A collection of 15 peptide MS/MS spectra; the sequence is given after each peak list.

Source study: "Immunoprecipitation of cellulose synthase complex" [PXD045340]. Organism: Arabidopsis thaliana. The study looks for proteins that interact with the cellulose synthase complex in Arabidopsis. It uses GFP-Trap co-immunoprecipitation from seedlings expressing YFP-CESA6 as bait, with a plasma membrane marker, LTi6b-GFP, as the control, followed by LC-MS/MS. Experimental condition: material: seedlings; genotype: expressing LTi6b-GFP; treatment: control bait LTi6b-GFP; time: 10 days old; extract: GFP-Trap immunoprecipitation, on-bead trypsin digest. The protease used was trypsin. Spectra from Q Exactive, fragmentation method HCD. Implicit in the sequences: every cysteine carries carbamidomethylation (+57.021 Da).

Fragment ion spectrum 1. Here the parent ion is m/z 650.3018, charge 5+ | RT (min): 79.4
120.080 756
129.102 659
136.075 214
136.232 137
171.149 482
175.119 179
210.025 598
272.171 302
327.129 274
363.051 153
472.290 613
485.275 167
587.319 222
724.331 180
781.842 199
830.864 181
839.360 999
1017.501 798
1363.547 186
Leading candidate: KPEDWDDREYIDDPNDVKPEGFDSIPR (90%)
Peak identities:
175.119: y1 +R
272.171: y2 +P
472.290: y4 +SI
587.319: y5 +D
1017.501: y9
724.331: b11^2
781.842: b12^2 +D
839.360: b13^2 +D
327.129: int(DPN)
120.080: Imm-F
136.075: Imm-Y

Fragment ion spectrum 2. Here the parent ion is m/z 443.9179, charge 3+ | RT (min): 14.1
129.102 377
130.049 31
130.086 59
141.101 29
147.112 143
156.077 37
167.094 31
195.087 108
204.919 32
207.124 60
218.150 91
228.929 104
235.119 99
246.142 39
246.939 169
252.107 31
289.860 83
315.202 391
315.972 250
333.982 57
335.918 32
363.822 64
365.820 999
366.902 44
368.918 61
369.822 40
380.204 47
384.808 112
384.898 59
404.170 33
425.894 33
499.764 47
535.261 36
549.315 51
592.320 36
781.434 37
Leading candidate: KKGGHTATPHPAK (90%)
Peak identities:
147.112: y1 +K
218.150: y2 +A
315.202: y3 +P
549.315: y5 +PH
129.102: b2^2 +KK
781.434: b8
592.320: b12^2
130.086: y1-17
246.142: b5-17^2
499.764: b10-17^2
252.107: int(GGH)
380.204: int(KGGH)

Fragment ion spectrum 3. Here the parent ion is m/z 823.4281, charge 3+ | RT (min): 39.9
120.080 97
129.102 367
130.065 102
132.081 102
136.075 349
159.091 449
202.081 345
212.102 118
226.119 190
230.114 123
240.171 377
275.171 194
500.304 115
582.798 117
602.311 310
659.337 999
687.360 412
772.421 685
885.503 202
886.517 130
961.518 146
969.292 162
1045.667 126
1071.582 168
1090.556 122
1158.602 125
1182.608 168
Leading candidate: AALSRPLDETQQSWLLGPTEQK (90%)
Peak identities:
275.171: y2 +QK
602.311: y5 +PTE
659.337: y6 +G
772.421: y7 +L
885.503: y8 +L
1071.582: y9 +W
1158.602: y10 +S
1182.608: b11
129.102: y1-18
582.798: b11-18^2
212.102: int(TQ-18)
230.114: int(TQ)
159.091: Imm-W

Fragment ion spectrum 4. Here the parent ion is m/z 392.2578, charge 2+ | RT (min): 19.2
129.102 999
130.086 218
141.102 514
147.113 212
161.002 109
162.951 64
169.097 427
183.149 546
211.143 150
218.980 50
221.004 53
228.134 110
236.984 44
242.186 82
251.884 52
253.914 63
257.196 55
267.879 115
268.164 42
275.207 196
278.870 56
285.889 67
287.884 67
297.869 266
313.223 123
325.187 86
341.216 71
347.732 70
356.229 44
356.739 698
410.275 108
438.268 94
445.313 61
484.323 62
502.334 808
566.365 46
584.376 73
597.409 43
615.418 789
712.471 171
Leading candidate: APLGGLKK (99%)
Peak identities:
147.113: y1 +K
275.207: y2 +K
445.313: y4 +GL
502.334: y5 +G
615.418: y6 +L
712.471: y7 +P
356.739: y7^2
169.097: b2 +AP
129.102: y1-18
130.086: y1-17
257.196: y2-18
141.102: a2
183.149: int(PL-28)
211.143: int(PL)
228.134: int(LGG)
242.186: int(LK)
268.164: int(PLG)
325.187: int(PLGG)
341.216: int(LGGL)
356.229: int(GGLK)
438.268: int(PLGGL)
566.365: int(PLGGLK)

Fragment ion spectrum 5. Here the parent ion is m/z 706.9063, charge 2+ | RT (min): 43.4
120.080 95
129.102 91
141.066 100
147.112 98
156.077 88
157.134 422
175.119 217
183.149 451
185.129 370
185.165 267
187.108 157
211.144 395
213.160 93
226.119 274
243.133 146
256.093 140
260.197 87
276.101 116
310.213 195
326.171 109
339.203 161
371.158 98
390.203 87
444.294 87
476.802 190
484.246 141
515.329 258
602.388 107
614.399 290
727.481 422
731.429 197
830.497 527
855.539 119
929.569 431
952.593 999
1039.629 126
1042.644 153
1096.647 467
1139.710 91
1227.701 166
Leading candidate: ASDPLVVEQTLLK (99%)
Peak identities:
147.112: y1 +K
260.197: y2 +L
602.388: y5 +QTL
731.429: y6 +E
830.497: y7 +V
929.569: y8 +V
1042.644: y9 +L
1139.710: y10 +P
371.158: b4
484.246: b5 +L
129.102: y1-18
141.066: b2-18
256.093: b3-18
310.213: int(PLV)
326.171: int(DPL)

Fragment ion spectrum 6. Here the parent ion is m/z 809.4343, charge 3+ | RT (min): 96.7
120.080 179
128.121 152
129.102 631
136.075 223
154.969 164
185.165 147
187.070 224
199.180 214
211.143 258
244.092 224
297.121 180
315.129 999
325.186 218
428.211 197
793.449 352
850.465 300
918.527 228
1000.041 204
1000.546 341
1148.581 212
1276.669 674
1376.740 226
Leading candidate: ADQIVEANPLVKDDTSLETIVR (90%)
Peak identities:
918.527: y8
1148.581: y10 +DD
1276.669: y11 +K
793.449: y14^2 +PLV
850.465: y15^2 +N
1000.041: y18^2 +VEA
187.070: b2 +AD
315.129: b3 +Q
428.211: b4 +I
297.121: b3-18
211.143: int(PL)
244.092: int(DQ)
325.186: int(NPL)
1000.546: y18^2 M+1

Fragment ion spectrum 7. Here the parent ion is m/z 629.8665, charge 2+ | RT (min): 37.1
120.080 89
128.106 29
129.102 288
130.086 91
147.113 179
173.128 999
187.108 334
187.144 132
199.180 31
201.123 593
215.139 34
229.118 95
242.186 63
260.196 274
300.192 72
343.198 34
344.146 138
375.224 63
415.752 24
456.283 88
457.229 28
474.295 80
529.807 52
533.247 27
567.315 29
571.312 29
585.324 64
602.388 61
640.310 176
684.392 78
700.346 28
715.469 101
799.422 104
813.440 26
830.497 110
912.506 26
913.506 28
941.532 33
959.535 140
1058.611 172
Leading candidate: SIVEDLKVDLK (99%)
Peak identities:
147.113: y1 +K
260.196: y2 +L
375.224: y3 +D
474.295: y4 +V
602.388: y5 +K
715.469: y6 +L
830.497: y7 +D
415.752: y7^2
959.535: y8 +E
1058.611: y9 +V
529.807: y9^2
201.123: b2 +SI
300.192: b3 +V
129.102: y1-18
130.086: y1-17
242.186: y2-18
456.283: y4-18
941.532: y8-18
173.128: a2
229.118: int(VE)
343.198: int(KVD)
344.146: int(VED)
457.229: int(IVED)

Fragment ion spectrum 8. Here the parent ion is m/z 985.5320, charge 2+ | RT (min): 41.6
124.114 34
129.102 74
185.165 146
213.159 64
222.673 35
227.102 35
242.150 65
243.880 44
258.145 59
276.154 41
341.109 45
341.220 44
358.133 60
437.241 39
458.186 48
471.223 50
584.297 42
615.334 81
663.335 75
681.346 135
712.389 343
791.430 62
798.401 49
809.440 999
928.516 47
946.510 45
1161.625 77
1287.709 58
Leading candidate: VLQNDIDLLHPPPELEK (99%)
Peak identities:
276.154: y2 +EK
615.334: y5 +PEL
712.389: y6 +P
809.440: y7 +P
946.510: y8 +H
1287.709: y11 +DLL
213.159: b2 +VL
341.220: b3 +Q
798.401: b7
1161.625: b10 +LLH
791.430: b14^2
129.102: y1-18
258.145: y2-18
185.165: a2
227.102: int(PE)
242.150: int(LQ)
358.133: int(QND)
437.241: int(PPEL)
458.186: int(NDID)
471.223: int(LQND)
663.335: int(PPPELE)

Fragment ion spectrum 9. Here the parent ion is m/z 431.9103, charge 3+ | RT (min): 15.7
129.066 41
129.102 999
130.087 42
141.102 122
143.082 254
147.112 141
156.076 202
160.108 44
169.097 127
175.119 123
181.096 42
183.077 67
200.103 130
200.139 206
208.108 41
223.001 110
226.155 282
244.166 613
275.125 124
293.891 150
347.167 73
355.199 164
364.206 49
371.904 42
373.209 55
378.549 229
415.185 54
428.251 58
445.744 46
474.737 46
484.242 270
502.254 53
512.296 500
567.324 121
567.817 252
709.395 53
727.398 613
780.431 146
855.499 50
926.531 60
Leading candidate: AAQPAKPKEEPK (99%)
Peak identities:
147.112: y1 +K
244.166: y2 +P
373.209: y3 +E
502.254: y4 +E
727.398: y6 +PK
364.206: y6^2
855.499: y7 +K
428.251: y7^2
926.531: y8 +A
512.296: y9^2 +P
143.082: b2 +AA
567.324: b6
129.102: y1-18
130.087: y1-17
226.155: y2-18
355.199: y3-18
484.242: y4-18
709.395: y6-18
567.817: y10-17^2
141.102: int(PA-28)
169.097: int(PA)
200.103: int(AQ)
200.139: int(AK)

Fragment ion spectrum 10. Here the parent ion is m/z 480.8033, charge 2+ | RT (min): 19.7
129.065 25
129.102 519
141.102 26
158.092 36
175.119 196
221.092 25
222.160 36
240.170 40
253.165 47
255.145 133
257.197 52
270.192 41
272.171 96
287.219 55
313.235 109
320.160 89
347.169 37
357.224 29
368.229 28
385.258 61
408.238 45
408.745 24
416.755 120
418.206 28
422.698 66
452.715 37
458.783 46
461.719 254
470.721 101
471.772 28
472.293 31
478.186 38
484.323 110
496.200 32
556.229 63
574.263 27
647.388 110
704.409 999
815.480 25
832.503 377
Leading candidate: KKGYVLPR (99%)
Peak identities:
175.119: y1 +R
272.171: y2 +P
385.258: y3 +L
484.323: y4 +V
647.388: y5 +Y
704.409: y6 +G
832.503: y7 +K
416.755: y7^2
257.197: b2 +KK
158.092: y1-17
255.145: y2-17
368.229: y3-17
815.480: y7-17
408.238: y7-17^2
240.170: b2-17
472.293: precursor-17^2
221.092: int(GY)
320.160: int(GYV)

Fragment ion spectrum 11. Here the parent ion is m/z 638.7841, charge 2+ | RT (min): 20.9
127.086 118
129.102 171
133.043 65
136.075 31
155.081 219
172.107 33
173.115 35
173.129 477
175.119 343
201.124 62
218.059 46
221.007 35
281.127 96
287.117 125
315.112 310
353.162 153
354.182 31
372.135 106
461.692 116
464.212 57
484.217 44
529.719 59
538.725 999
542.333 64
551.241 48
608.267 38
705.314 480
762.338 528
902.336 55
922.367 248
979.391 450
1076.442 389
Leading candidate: SLPGCGPGSSSDR (99%)
Peak identities:
175.119: y1 +R
464.212: y4 +SSD
551.241: y5 +S
608.267: y6 +G
705.314: y7 +P
353.162: y7^2
762.338: y8 +G
922.367: y9 +C
461.692: y9^2
979.391: y10 +G
1076.442: y11 +P
538.725: y11^2
201.124: b2 +SL
529.719: y11-18^2
173.129: a2
127.086: int(PG-28)
155.081: int(PG)
218.059: int(GC)
315.112: int(PGC)
372.135: int(PGCG)
133.043: Imm-C(cam)

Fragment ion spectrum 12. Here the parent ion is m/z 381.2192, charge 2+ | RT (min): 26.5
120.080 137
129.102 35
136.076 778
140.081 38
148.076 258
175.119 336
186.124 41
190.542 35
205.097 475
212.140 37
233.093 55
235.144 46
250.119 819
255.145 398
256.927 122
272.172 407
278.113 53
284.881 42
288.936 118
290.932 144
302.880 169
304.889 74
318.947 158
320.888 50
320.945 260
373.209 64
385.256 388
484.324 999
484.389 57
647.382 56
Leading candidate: GGYVIPR (99%)
Peak identities:
175.119: y1 +R
272.172: y2 +P
385.256: y3 +I
484.324: y4 +V
647.382: y5 +Y
278.113: b3 +GGY
255.145: y2-17
250.119: a3
136.076: Imm-Y

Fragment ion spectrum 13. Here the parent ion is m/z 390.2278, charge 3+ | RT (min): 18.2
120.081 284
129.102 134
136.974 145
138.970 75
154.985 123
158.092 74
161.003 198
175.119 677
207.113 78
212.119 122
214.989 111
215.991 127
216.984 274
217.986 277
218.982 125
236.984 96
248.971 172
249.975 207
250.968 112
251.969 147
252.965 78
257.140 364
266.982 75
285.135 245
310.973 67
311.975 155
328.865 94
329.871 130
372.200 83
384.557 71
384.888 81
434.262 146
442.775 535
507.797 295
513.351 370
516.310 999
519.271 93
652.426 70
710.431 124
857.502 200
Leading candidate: HFSQRPIKR (99%)
Peak identities:
175.119: y1 +R
513.351: y4 +PIK
442.775: y7^2 +SQR
516.310: y8^2 +F
285.135: b2 +HF
158.092: y1-17
652.426: y5-17
434.262: y7-17^2
507.797: y8-17^2
257.140: a2
384.557: precursor-17^3
372.200: int(SQR)
519.271: int(FSQR)
120.081: Imm-F
384.888: precursor-17^3 M+1

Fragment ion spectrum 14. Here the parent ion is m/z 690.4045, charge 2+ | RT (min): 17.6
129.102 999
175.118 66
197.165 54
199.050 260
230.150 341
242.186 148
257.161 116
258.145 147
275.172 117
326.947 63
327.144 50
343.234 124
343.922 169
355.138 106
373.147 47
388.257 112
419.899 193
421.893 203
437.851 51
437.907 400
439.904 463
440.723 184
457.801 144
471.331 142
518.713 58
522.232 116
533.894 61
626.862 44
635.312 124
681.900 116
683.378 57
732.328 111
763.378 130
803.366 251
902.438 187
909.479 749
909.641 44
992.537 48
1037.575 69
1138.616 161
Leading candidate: KLTKPETGHLQK (99%)
Peak identities:
275.172: y2 +QK
388.257: y3 +L
683.378: y6 +TGH
909.479: y8 +PE
1037.575: y9 +K
1138.616: y10 +T
242.186: b2 +KL
343.234: b3 +T
471.331: b4 +K
992.537: b9
129.102: y1-18
257.161: y2-18
258.145: y2-17
681.900: precursor-17^2
522.232: int(PETGH)
635.312: int(PETGHL)

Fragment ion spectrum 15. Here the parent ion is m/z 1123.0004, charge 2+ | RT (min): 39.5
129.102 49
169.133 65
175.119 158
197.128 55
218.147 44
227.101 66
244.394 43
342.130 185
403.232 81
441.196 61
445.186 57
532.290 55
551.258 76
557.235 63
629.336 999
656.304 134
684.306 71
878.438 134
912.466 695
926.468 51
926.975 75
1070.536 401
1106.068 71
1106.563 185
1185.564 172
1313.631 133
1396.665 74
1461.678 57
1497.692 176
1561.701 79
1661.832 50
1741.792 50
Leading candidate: VPEDGWTM[Oxidation]QDGTPWPGNSVR (99%)
Peak identities:
175.119: y1 +R
629.336: y6
912.466: y8 +PW
1070.536: y10 +GT
1185.564: y11 +D
1313.631: y12 +Q
1561.701: y14 +TM[Oxidation]
197.128: b2 +VP
441.196: b4 +ED
1396.665: y13-64
169.133: a2
227.101: int(PE)
342.130: int(PED)